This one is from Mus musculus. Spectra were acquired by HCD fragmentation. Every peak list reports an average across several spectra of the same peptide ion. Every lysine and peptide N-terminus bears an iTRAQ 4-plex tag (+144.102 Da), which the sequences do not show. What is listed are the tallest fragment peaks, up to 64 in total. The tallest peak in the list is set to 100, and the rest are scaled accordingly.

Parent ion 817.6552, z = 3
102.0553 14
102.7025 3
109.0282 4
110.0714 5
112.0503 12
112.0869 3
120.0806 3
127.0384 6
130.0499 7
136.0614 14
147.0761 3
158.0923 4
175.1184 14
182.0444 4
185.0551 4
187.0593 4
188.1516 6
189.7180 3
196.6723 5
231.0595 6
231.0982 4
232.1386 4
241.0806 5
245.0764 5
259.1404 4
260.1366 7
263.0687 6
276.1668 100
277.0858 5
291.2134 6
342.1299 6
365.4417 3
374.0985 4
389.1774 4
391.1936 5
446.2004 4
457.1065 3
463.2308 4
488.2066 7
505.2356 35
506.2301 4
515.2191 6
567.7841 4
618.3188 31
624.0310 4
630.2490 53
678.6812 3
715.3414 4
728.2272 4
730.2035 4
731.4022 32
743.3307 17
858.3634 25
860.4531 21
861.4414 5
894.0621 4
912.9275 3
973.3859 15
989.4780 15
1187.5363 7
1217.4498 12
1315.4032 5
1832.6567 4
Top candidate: DEGS(+79.97)DIDDEDM(+15.99)EELLNDTR - 0.99
Mods: phosphorylation on S4 and oxidation on M11
Chemical formula: C90[13C]3H148N24[15N]O48PS
Matched intensity: 75%
Bond coverage: 12 of 18
Protein's organism: Mus musculus
Stretches of unproven order: S4-D5, I6-M11
Peak assignments:
ion	m/z
y1	175.12
y2	276.17
y3	391.19
y4	505.24
y5	618.32
y6	731.40
y7	860.45
y8	989.48
b1	260.14
b2	389.18
b3	446.20
b5	728.23
y1-NH3	158.09
y2-NH3	259.14
y4-NH3	488.21
y10-CH4SO	1187.54
b4-H3PO4	515.22
b5-H3PO4	630.25
b6-H3PO4	743.33
b7-H3PO4	858.36
b8-H3PO4	973.39
b10-H3PO4	1217.45
a1	232.14
internal DD	231.06
internal DE	245.08
internal DM(+15.99)	263.07
internal M(+15.99)E	277.09
Imm-E	102.06
Imm-R-NH3	112.09
y4 13C	506.23